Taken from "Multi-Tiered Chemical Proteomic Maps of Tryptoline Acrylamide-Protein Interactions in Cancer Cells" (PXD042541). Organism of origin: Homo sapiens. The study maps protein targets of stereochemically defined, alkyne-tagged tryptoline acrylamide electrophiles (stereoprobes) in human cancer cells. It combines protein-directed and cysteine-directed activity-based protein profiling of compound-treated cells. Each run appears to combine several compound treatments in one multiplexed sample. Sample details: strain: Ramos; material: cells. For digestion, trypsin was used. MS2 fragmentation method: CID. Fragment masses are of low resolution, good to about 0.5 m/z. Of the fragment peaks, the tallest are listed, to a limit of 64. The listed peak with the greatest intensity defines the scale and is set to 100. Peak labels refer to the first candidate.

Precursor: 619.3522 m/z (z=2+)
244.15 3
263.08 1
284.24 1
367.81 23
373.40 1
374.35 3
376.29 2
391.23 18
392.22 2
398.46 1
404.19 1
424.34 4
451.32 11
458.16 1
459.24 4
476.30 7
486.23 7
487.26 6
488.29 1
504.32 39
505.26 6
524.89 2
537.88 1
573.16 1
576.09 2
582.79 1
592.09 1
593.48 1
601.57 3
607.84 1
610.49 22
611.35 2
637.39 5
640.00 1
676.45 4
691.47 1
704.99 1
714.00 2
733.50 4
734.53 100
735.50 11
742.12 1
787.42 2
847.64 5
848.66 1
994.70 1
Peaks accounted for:
mz,ion
451.32,y1
637.39,y2
734.53,y3
847.64,y4
424.34,y4(2+)
244.15,b2
391.23,b3
504.32,b4
787.42,b6
486.23,b4-H2O
476.30,a4
610.49,precursor-H2O(2+)
392.22,b3 M+1
505.26,b4 M+1
735.50,y3 M+1
848.66,y4 M+1
Interpretation: QDFLPWK[+304.2071]
Reliability: 99%
PTMs: a TMTpro tag on K7
Molecular formula: C54[13C]7H89N11[15N]2O14
Monoisotopic mass: 1236.6827 Da
Share of listed intensity explained: 75%
Cleavages seen: 5 of 6
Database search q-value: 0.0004
Observed mass: 1236.690 Da